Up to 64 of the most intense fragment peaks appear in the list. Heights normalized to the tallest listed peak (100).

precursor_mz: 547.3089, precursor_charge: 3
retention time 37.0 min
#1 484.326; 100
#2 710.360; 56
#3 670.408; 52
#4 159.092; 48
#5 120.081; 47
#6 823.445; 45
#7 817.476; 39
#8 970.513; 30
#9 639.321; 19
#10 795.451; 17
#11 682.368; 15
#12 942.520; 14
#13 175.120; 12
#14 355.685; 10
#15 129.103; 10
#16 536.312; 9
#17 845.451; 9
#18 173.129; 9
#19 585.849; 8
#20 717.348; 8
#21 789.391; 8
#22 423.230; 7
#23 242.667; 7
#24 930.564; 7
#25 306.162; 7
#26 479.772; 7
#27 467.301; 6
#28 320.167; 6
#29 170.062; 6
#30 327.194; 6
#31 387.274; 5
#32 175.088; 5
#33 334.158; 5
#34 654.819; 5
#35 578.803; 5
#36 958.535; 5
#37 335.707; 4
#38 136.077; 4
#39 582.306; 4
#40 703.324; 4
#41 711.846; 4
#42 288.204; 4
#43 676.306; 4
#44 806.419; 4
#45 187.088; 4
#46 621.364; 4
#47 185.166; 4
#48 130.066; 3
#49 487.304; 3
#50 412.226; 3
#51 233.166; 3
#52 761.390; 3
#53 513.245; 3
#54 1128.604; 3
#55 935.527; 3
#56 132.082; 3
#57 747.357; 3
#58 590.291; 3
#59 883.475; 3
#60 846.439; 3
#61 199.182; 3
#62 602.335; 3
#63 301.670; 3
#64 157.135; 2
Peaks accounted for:
  175.120 y1 +R
  288.204 y2 +L
  387.274 y3 +V
  484.326 y4 +P
  242.667 y4²⁺
  670.408 y5 +W
  335.707 y5²⁺
  817.476 y6 +F
  930.564 y7 +L
  582.306 b6
  639.321 b7 +G
  320.167 b7²⁺
  710.360 b8 +A
  355.685 b8²⁺
  823.445 b9 +L
  412.226 b9²⁺
  970.513 b10 +F
  578.803 b11²⁺ +W
  467.301 y4-NH3
  327.194 y5-NH3²⁺
  806.419 b9-NH3
  682.368 a8
  795.451 a9
  942.520 a10
  306.162 int FW-CO
  334.158 int FW
  120.081 imm. F
  159.092 imm. W
Best hit: ARPAGEGALFWPVLR
P(correct): 99%
PTMs: none
Chemical formula: C77H118N22O18
Bonds covered: 9 of 14
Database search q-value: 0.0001
From protein: SNF2 family N-terminal domain-containing protein (SAMN02745219_00717, A0A1M6CQ88)
Position in protein: 1196-1210
Precursor neutral mass: 1638.905 Da
Order not shown by the fragments: A1-E6
Probably co-isolated: RPDGSYIKFDENAAVIIKDDKSPR/5 at m/z 547.69, with y4 487.304, b5 513.245, b6 676.306, b7 789.391, y7 845.451, y8 958.535

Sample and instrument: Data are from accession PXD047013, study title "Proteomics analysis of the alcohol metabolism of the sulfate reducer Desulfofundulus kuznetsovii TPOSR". The origin of the sample is Desulfofundulus sp. TPOSR. Conditions of this sample: strain: TPOSR (DSM 110707); genome: GCF_011393055.1; material: cells; treatment: lactate (20 mM) as electron donor; time: mid-exponential phase. Protein digestion was performed with trypsin. Setup: Orbitrap Exploris 480, HCD.